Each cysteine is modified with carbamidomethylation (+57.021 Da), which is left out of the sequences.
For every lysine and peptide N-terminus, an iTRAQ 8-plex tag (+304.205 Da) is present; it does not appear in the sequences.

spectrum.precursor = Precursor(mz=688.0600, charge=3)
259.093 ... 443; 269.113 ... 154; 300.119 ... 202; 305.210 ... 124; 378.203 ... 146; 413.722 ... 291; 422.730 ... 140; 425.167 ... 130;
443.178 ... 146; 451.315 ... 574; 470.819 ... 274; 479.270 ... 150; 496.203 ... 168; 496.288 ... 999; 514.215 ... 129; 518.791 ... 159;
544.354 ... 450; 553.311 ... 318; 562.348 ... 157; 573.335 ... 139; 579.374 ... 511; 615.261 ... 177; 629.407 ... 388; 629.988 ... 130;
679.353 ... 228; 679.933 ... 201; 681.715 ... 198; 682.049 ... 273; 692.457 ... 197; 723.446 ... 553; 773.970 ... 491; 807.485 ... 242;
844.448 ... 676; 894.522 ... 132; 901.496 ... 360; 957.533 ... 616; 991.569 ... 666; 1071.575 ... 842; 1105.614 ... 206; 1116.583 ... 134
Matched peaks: y1 = 451.32; y2 = 579.37; y3 = 692.46; y4 = 807.49; y5 = 894.52; y6 = 991.57; y6^2+ = 496.29; y7 = 1105.61; y7^2+ = 553.31; b5 = 844.45; b6 = 957.53; b7 = 1071.58; y2-NH3 = 562.35; p-H2O^3+ = 682.05; internal PSD = 300.12; intact tag = 305.21
Candidates:
#1 AYFSAINPSDIQK (90%)
Backbone bonds with an ion: 8 of 12
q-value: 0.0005
Protein match: DNA topoisomerase (PTTT1_LOCUS3984, A0A8J9TDM6)
Location: 155-167
Taxon: Phaeodactylum tricornutum
Order not shown by the fragments: A1-A5

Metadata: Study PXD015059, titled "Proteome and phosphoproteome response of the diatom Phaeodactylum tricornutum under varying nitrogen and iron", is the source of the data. Species of origin: Phaeodactylum tricornutum. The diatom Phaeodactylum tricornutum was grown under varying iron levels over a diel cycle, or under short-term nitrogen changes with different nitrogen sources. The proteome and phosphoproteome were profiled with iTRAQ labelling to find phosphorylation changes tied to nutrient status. Sample conditions: material: cells. Digestion: trypsin. The mass spectrometer was LTQ Orbitrap Velos.